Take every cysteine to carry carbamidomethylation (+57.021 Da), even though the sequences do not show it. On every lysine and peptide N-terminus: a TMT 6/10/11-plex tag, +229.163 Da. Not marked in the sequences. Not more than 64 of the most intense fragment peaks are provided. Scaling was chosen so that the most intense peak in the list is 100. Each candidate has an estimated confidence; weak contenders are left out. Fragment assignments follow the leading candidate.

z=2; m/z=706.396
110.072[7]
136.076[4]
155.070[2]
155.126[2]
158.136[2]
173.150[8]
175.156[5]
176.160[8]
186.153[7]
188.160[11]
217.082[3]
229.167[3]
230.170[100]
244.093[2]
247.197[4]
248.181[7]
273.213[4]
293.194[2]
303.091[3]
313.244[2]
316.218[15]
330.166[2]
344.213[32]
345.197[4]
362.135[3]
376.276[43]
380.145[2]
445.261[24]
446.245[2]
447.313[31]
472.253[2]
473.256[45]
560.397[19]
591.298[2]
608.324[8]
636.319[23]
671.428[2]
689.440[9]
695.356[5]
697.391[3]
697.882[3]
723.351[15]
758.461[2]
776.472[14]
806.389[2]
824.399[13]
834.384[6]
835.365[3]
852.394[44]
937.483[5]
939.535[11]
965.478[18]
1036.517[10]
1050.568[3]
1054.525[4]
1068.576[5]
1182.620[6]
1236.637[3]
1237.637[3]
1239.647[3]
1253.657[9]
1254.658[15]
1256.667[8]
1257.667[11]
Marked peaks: 376.276 -> y1; 447.313 -> y2; 560.397 -> y3; 689.440 -> y4; 776.472 -> y5; 939.535 -> y6; 1068.576 -> y7; 344.213 -> b1; 473.256 -> b2; 636.319 -> b3; 723.351 -> b4; 852.394 -> b5; 965.478 -> b6; 1036.517 -> b7; 671.428 -> y4-H2O; 758.461 -> y5-H2O; 1050.568 -> y7-H2O; 834.384 -> b5-H2O; 835.365 -> b5-NH3; 316.218 -> a1; 445.261 -> a2; 608.324 -> a3; 695.356 -> a4; 824.399 -> a5; 937.483 -> a6; 697.391 -> precursor-H2O²⁺; 697.882 -> precursor-NH3²⁺; 217.082 -> int SE; 330.166 -> int SEL; 362.135 -> int EYS-H2O; 380.145 -> int EYS; 136.076 -> Y immonium; 230.170 -> intact tag
Leading candidate: NEYSELAK - 0.99
Molecular formula: C57[13C]8H104N12[15N]2O20; Matched intensity: 78%; Bond coverage: 7 of 7; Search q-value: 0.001; Protein: Transportin (PFTRN, Q8WSV8); Organism: Plasmodium falciparum; Observed mass: 1410.777 Da

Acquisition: Origin (species): Plasmodium falciparum. Digestion enzyme: trypsin. Acquisition details: instrument Q Exactive, fragmentation HCD.